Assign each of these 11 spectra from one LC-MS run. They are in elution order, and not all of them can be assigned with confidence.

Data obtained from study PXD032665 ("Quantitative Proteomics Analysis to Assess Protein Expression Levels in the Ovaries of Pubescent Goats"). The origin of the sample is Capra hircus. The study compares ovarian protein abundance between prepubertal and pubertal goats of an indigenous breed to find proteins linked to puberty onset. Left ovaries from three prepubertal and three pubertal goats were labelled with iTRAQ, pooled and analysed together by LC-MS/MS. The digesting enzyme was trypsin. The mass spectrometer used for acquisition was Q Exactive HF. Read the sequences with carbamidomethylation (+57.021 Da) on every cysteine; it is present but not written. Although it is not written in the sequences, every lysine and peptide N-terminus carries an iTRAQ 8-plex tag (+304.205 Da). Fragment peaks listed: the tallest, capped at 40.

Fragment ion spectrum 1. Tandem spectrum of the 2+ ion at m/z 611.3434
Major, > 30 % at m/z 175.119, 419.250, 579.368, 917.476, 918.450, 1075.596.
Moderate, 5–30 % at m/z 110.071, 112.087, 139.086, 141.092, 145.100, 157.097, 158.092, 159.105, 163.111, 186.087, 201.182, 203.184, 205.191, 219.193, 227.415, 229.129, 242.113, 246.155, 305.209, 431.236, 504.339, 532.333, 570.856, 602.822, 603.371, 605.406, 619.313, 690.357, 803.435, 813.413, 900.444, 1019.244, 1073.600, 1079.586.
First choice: NLASTANAR
Conf.: probable
Competing matches: none in contention
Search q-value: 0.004
Protein's organism: Capra hircus
Annotated peaks: 419.250: b1 | 175.119: y1 | 690.357: y7 | 803.435: y8 | 158.092: y1-NH3 | 532.333: b2 | 603.371: b3 | 619.313: y6 | 112.087: imm R-NH3 | 602.822: precursor-NH3++ | 431.236: y4 | 504.339: a2 | 305.209: intact tag | 246.155: y2 | 229.129: y2-NH3

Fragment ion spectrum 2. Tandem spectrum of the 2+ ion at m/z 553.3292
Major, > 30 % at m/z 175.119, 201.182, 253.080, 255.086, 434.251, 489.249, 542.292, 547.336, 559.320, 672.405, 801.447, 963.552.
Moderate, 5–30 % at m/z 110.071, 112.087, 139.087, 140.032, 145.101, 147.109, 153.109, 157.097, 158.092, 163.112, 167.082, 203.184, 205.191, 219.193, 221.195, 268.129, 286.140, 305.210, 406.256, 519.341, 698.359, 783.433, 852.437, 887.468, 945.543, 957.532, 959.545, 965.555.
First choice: EIPSTVR
Conf.: uncertain
Competing matches: none in contention
Annotated peaks: 434.251: b1 | 175.119: y1 | 559.320: y5 | 672.405: y6 | 547.336: b2 | 542.292: y5-NH3 | 268.129: PST-H2O internal | 158.092: y1-NH3 | 286.140: PST internal | 519.341: a2 | 305.210: intact tag | 406.256: a1 | 112.087: imm R-NH3

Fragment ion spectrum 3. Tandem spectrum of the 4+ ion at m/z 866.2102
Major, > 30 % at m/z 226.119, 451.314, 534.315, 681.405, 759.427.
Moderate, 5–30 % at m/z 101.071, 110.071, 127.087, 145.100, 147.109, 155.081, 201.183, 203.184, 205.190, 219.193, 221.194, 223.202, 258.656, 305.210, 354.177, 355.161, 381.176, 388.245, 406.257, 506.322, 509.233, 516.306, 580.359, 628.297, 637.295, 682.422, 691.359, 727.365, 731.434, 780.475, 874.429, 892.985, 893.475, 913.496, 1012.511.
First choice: TQPQPGPEQQPQQHHVFVSQVVTEK
Conf.: probable
Competing matches: none in contention
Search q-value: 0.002
Annotated peaks: 534.315: b2 | 759.427: b4 | 681.405: y3 | 451.314: y1 | 226.119: QP internal | 780.475: y4 | 516.306: b2-H2O | 101.071: imm Q | 580.359: y2 | 406.257: b1 | 110.071: imm H | 913.496: b6 | 731.434: a4 | 381.176: PGPE internal | 509.233: PGPEQ internal | 305.210: intact tag | 127.087: PG-CO internal | 506.322: a2 | 155.081: PG internal | 355.161: PEQ internal | 354.177: QPQ internal

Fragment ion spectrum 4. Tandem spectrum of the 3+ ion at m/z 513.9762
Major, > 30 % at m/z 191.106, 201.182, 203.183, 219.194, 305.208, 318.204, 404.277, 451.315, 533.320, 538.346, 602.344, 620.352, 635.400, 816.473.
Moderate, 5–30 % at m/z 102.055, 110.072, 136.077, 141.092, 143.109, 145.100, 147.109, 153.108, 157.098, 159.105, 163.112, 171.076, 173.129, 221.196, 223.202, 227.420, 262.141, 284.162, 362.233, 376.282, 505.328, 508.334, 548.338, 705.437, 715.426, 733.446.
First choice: VESLTAPSK
Conf.: probable
Competing matches: none in contention
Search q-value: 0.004
Annotated peaks: 620.352: b3 | 538.346: y2 | 533.320: b2 | 404.277: b1 | 635.400: y3 | 451.315: y1 | 318.204: y3++ | 602.344: b3-H2O | 816.473: b5-H2O | 305.208: intact tag | 376.282: a1 | 715.426: b4-H2O | 505.328: a2 | 102.055: imm E

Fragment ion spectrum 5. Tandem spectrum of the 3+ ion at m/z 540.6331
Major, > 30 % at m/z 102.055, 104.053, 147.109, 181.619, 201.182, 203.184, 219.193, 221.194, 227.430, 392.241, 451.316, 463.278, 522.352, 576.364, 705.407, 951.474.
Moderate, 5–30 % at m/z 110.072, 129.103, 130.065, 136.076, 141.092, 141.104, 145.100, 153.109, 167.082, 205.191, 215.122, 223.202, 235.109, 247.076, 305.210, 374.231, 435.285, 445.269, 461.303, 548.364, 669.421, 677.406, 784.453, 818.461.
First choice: SALEMDFAK
Conf.: secure
Competing matches: none in contention
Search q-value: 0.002
Annotated peaks: 705.407: b4 | 463.278: b2 | 451.316: y1 | 104.053: imm M | 576.364: b3 | 522.352: y2 | 102.055: imm E | 951.474: b6 | 392.241: b1 | 445.269: b2-H2O | 305.210: intact tag | 669.421: y3 | 548.364: a3 | 247.076: MD internal | 435.285: a2 | 784.453: y4 | 677.406: a4

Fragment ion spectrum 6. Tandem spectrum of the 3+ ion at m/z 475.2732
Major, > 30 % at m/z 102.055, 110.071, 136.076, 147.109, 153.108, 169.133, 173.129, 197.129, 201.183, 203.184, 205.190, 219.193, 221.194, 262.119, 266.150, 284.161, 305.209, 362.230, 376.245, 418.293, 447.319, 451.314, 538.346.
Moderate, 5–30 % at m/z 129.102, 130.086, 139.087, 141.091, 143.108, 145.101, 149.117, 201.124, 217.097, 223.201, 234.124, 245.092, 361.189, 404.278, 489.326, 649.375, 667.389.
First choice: not identified

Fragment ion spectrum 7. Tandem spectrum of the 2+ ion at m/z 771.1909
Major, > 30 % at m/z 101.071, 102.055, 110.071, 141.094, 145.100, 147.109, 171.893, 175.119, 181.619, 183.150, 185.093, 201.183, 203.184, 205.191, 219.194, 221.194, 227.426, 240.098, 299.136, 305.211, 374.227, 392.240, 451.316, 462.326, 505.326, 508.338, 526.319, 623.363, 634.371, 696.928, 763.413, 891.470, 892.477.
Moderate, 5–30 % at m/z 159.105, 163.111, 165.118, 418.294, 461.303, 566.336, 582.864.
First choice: no confident match

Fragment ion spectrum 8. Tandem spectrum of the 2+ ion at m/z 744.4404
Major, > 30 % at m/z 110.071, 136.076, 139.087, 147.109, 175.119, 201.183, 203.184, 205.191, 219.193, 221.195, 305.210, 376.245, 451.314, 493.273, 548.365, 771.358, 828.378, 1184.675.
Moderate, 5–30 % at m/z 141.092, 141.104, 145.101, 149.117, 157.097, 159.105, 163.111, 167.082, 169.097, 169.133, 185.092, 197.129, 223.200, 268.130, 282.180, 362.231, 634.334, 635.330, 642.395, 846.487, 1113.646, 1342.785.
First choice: AEELVPALVSR
Conf.: uncertain
Competing matches: none in contention
Annotated peaks: 175.119: y1 | 305.210: intact tag | 376.245: b1 | 642.395: y6 | 846.487: b5 | 362.231: y7-H2O++ | 634.334: b3

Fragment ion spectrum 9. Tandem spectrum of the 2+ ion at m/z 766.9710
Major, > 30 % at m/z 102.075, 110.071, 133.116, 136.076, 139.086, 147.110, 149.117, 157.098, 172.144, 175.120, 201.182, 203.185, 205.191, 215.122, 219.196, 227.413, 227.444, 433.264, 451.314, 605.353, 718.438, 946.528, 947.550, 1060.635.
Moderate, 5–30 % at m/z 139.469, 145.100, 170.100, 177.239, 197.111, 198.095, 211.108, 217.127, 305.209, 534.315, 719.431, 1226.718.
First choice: unknown

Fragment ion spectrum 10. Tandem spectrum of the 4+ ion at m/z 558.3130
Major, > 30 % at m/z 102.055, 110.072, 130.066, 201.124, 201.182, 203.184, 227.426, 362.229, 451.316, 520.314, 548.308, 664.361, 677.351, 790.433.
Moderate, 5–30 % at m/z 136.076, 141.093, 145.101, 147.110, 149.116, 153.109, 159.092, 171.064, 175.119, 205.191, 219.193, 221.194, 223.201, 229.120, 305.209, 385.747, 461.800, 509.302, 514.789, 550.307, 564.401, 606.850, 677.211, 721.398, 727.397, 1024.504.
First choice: GWELIDLAEEYKR
Conf.: secure
Competing matches: none in contention
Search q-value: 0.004
Annotated peaks: 677.351: b3 | 362.229: b1 | 548.308: b2 | 664.361: y8++ | 520.314: a2 | 201.124: ID-CO internal | 790.433: b4 | 102.055: imm E | 159.092: imm W | 136.076: imm Y | 550.307: y6++ | 606.850: y7++ | 229.120: ID internal | 514.789: y5++ | 175.119: y1 | 385.747: y3++

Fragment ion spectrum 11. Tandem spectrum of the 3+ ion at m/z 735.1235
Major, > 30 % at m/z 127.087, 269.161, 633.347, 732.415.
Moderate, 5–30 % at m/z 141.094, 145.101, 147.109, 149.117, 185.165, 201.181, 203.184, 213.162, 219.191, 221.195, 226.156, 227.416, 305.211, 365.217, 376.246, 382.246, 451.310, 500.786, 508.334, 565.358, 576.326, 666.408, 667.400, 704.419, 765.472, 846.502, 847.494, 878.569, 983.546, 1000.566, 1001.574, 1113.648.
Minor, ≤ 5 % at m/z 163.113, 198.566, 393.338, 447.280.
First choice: no peptide assigned